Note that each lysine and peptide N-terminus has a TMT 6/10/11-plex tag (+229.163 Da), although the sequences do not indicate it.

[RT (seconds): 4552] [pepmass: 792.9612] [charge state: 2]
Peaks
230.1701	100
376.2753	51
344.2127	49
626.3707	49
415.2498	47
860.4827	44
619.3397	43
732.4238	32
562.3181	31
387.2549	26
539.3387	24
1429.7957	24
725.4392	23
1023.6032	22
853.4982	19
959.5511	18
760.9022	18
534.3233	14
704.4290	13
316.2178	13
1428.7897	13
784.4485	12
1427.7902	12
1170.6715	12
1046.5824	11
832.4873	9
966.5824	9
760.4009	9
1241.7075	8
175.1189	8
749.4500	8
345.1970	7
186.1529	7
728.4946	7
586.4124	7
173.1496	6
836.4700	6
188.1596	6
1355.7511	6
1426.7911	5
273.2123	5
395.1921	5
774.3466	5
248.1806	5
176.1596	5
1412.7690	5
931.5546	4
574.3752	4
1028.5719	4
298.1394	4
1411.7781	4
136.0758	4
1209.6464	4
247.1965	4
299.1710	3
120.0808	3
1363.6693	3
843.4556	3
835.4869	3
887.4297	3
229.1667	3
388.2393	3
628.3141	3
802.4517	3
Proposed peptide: NAFGLQVSYK
Reliability: almost certain
Not ruled out: none found
Mods: only the fixed ones
Molecular formula: C68[13C]8H119N15[15N]2O19
Explained intensity: 78%
Backbone bonds with an ion: 9 of 9
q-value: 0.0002
From protein: Large ribosomal subunit protein uL29m (mRpL47, Q8T3V6)
Order not shown by the fragments: none
Peak identities: tag ion 230.1701, y1 376.2753, b1 344.2127, y3 626.3707, b2 415.2498, b6 860.4827, b4 619.3397, b5 732.4238, b3 562.3181, a2 387.2549, y2 539.3387, y4 725.4392, y7 1023.6032, y5 853.4982, b7 959.5511, a3 534.3233, a5 704.4290, a1 316.2178, p-NH3²⁺ 784.4485, y8 1170.6715, b8 1046.5824, a6 832.4873, y6 966.5824, y9 1241.7075, y5-NH3 836.4700, a7 931.5546, b8-H2O 1028.5719, imm Y 136.0758, b9 1209.6464, GLQ internal 299.1710, imm F 120.0808, b6-NH3 843.4556, y5-H2O 835.4869

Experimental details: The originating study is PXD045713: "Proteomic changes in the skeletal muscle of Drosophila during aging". In terms of species, the sample is from Drosophila melanogaster. Sample details: run type: fraction series; strain: w1118; material: thorax (skeletal muscle), male; mixed conditions: age 1 week and 8 weeks; fraction: 9. Digestion: trypsin. The instrument in this experiment was Orbitrap Fusion; ions were fragmented by HCD.